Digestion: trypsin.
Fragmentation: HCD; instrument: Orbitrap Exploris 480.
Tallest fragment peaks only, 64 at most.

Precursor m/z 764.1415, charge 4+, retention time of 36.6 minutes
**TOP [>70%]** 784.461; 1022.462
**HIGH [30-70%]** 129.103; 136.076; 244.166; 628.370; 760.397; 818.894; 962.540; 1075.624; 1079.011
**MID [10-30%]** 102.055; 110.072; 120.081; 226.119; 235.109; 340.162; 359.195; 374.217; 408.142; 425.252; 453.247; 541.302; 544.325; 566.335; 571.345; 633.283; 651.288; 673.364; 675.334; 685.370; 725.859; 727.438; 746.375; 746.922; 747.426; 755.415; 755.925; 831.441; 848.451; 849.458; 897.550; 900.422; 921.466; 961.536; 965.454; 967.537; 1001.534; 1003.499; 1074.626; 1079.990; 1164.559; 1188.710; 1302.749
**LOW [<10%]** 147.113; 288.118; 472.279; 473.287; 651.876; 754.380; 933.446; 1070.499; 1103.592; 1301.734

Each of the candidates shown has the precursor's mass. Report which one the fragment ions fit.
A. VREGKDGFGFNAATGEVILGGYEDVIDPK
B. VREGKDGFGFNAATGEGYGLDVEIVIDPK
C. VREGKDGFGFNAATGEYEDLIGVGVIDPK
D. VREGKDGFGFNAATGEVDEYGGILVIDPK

VREGKDGFGFNAATGEYEDLIGVGVIDPK, option C. How many b and y ions does each candidate match? 11 for A, 11 for B, 18 for C and 12 for D.

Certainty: 99%
Assigned peaks:
1022.462,b_19^2+
784.461,y_8
244.166,y_2
818.894,b_16^2+
628.370,y_6
136.076,immonium Y
129.103,y_1-18
1079.011,b_20^2+
897.550,y_9
120.081,immonium F
408.142,internal YED
900.422,b_17^2+
727.438,y_7
359.195,y_3
102.055,immonium E
675.334,b_13^2+
725.859,b_14^2+
571.345,y_5
685.370,b_6
754.380,b_15^2+
1070.499,b_20-17^2+
933.446,y_27^3+
147.113,y_1
472.279,y_4